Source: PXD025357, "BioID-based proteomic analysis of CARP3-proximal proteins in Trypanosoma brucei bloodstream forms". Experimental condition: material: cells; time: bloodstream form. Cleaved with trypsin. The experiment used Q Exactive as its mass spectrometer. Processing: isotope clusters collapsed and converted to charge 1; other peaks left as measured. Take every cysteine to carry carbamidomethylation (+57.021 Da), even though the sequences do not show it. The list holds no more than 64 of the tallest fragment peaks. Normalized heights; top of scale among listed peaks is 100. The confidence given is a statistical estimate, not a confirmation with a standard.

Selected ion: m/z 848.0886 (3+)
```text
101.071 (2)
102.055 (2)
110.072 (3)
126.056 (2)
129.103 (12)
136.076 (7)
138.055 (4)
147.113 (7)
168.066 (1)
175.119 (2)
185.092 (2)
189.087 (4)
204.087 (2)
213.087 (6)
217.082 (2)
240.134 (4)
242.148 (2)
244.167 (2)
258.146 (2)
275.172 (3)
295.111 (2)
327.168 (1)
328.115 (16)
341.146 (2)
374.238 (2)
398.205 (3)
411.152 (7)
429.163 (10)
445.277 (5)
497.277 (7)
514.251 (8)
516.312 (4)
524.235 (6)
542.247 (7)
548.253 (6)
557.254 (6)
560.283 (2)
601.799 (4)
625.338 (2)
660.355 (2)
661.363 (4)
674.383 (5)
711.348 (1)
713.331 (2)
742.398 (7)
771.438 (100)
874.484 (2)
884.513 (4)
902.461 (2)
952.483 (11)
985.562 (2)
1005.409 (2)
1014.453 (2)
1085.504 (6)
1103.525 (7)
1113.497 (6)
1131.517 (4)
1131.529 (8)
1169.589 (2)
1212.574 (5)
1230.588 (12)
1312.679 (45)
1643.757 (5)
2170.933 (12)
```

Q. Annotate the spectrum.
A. y1 (147.113), y2 (275.172), y3 (374.238), y4 (445.277), y5 (516.312), y7 (674.383), y8 (771.438), y9 (884.513), y10 (985.562), y13 (1312.679), b2 (258.146), b10 (1131.517), b11 (1230.588), y1-H2O (129.103), b2-H2O (240.134), b4-H2O (497.277), b10-H2O (1113.497), b10-H2O(2+) (557.254), b11-H2O (1212.574), b13-NH3(2+) (713.331), a1 (102.055), a10 (1103.525), int PS (185.092), int DT-CO (189.087), int PD (213.087), int DT (217.082), int AAV (242.148), int PSAA (327.168), int PDD (328.115), int PSAAA (398.205), int PDDT (429.163), int PDDTL (542.247), imm(Q) (101.071)

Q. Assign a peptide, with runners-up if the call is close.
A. EKKEEEGDSVVPDDTLPSAAAVQK, 0.99

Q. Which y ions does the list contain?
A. y1, y2, y3, y4, y5, y7, y8, y9, y10 and y13.

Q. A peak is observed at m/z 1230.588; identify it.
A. m/z 1230.588 is due to b11, that is, the first 11 residues (EKKEEEGDSVV), charge 1+.